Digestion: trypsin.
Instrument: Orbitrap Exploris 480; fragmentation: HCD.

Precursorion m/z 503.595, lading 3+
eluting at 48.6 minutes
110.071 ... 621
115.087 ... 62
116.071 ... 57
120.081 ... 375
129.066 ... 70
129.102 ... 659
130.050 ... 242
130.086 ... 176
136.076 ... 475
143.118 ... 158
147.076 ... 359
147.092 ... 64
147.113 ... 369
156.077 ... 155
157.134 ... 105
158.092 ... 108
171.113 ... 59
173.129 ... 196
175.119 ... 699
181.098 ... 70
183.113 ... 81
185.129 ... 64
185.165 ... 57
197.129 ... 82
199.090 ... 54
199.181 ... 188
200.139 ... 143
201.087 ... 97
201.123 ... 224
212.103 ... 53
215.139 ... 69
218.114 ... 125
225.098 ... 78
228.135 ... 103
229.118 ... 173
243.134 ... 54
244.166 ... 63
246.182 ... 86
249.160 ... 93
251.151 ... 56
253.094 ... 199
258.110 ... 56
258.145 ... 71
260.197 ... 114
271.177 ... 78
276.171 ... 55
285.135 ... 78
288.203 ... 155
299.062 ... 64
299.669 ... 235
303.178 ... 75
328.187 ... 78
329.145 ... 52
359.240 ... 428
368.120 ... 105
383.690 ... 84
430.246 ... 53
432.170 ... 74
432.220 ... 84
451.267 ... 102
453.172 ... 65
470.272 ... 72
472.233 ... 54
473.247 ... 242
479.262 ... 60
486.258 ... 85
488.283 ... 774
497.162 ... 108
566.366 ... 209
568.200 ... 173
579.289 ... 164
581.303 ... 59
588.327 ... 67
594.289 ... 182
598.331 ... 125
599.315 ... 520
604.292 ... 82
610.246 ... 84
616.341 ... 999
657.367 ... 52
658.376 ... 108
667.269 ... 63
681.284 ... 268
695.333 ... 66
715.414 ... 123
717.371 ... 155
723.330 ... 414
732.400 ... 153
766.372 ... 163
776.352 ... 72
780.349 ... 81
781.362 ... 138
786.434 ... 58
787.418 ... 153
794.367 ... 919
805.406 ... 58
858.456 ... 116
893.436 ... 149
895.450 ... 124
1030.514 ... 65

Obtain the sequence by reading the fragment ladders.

In neutral form, the 3+ precursor at m/z 503.595 has a mass of 1507.763 Da.

From a start of water plus a proton (19.018), the y ions read from the C-terminal end:
y1 175.119: +156.101 = R
y2 288.203: +113.084 = L/I
y3 359.240: +71.037 = A
y4 488.283: +129.043 = E
y5 616.341: +128.058 = Q
y6 715.414: +99.073 = V
y ion 1030.514: +315.100 = an unresolved gap
Between the last y ion and the whole peptide (MH+): 478.26 = an unresolved gap

b ions in order from the N-terminus, measured from a proton (1.007):
b ion 479.262: +478.255 = an unresolved gap
b ion 594.289: +115.027 = D
b ion 723.330: +129.041 = E
b ion 794.367: +71.037 = A
b ion 893.436: +99.069 = V

Result: <478.255>DEAVQEALR, incomplete where a mass is shown. Any L could be I.

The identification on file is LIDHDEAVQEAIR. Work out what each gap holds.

Gap 478.255 -> LIDH (478.254)
Total: 1507.763 Da calculated, 1507.763 Da from the precursor.

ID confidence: very high
Explained peaks: 616.341 is y5; 794.367 is b7; 488.283 is y4; 175.119 is y1; 110.071 is imm. H; 599.315 is y5-NH3; 359.240 is y3; 723.330 is b6; 299.669 is y5-H2O^2+; 201.123 is int. ID-CO; 253.094 is int. DH; 199.181 is a2; 594.289 is b5; 229.118 is int. ID; 766.372 is a7; 143.118 is int. AV-CO; 288.203 is y2; 893.436 is b8; 200.139 is int. VQ-CO; 598.331 is y5-H2O; 715.414 is y6; 158.092 is y1-NH3; 497.162 is int. DHDE; 368.120 is int. DHD; 157.134 is int. AI-CO; 228.135 is int. VQ; 451.267 is a4; 201.087 is int. EA; 225.098 is int. DH-CO; 271.177 is y2-NH3; 776.352 is b7-H2O; 470.272 is y4-H2O; 695.333 is a6; 1030.514 is y9; 453.172 is int. HDEA; 185.129 is int. AI; 479.262 is b4; 171.113 is int. AV; 258.110 is int. QE; 329.145 is int. QEA